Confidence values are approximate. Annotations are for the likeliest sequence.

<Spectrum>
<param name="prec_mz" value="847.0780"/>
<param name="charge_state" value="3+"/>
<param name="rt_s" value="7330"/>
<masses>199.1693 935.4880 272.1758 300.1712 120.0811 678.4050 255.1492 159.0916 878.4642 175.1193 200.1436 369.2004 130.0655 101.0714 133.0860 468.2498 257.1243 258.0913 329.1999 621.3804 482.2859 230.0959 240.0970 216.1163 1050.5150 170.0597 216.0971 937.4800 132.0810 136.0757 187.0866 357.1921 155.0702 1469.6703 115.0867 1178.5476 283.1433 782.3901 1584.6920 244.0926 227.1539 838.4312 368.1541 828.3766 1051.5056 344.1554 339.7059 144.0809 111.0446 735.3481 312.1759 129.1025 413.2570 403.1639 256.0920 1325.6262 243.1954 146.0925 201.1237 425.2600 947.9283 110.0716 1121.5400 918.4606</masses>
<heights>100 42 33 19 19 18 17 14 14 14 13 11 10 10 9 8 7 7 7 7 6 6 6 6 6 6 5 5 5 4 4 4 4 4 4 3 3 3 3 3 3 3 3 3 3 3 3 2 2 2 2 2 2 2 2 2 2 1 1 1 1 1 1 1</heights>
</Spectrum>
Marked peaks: y1 at 175.1193 | y2 at 369.2004 | y3 at 482.2859 | y5 at 678.4050 | y5 2+ at 339.7059 | y6 at 838.4312 | y7 at 935.4880 | y7 2+ at 468.2498 | y8 at 1050.5150 | y10 at 1325.6262 | y12 at 1469.6703 | y12 2+ at 735.3481 | y13 at 1584.6920 | y14 2+ at 828.3766 | b2 at 300.1712 | b3 at 413.2570 | y7-NH3 at 918.4606 | y16-NH3 2+ at 947.9283 | b8-H2O at 937.4800 | a2 at 272.1758 | int LS at 201.1237 | int SQ at 216.0971 | int PC(+57.02)-CO at 230.0959 | int QD at 244.0926 | int QQ at 257.1243 | int PC(+57.02) at 258.0913 | int SQQ at 344.1554 | immonium Q at 101.0714 | immonium H at 110.0716 | immonium F at 120.0811 | immonium W at 159.0916
Likeliest peptide: WLLSQQQADGSFQDPC(+57.02)PVLH(+57.02)R
Match confidence: 0.75
Precursor neutral mass: 2538.212 Da

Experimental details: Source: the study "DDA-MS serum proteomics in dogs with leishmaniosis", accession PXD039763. Sampled organism(s): Canis lupus familiaris. Sample conditions: material: serum; extract: SCX elution 100 mM NH4HCO3. Digested with trypsin. Instrument used: Q Exactive.